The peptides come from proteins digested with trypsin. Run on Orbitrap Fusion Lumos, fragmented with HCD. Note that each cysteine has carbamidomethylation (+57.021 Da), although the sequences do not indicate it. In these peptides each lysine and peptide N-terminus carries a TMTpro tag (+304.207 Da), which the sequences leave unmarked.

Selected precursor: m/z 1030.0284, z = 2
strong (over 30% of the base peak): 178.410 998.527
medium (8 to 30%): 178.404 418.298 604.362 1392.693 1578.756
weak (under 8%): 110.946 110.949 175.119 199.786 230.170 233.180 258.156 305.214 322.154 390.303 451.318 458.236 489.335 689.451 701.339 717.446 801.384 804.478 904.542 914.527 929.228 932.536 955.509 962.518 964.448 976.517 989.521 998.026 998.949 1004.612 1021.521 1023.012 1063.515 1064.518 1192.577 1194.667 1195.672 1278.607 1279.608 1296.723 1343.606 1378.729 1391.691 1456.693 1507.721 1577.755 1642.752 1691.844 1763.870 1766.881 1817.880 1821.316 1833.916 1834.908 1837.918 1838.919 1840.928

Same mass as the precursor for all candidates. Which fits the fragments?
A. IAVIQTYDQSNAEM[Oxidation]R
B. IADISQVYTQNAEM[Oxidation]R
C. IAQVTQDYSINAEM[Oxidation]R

IADISQVYTQNAEM[Oxidation]R, labeled B. Ion matches (b and y): 4 for A, 9 for B and 5 for C.

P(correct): 98%
Peak assignments: 175.12 y1, 322.15 y2, 418.30 b1, 489.34 b2, 604.36 b3, 717.45 b4, 804.48 b5, 932.54 b6, 1194.67 b8, 258.16 y2-CH4SO, 458.24 y4-CH4SO, 801.38 y7-CH4SO, 964.45 y8-CH4SO, 1063.52 y9-CH4SO, 1278.61 y11-CH4SO, 1391.69 y12-CH4SO, 1577.76 y14-CH4SO, 914.53 b6-H2O, 390.30 a1, 689.45 a4, 904.54 a6, 998.03 p-CH4SO++, 1021.52 p-NH3++, 305.21 cleaved tag, 1064.52 y9-CH4SO iso1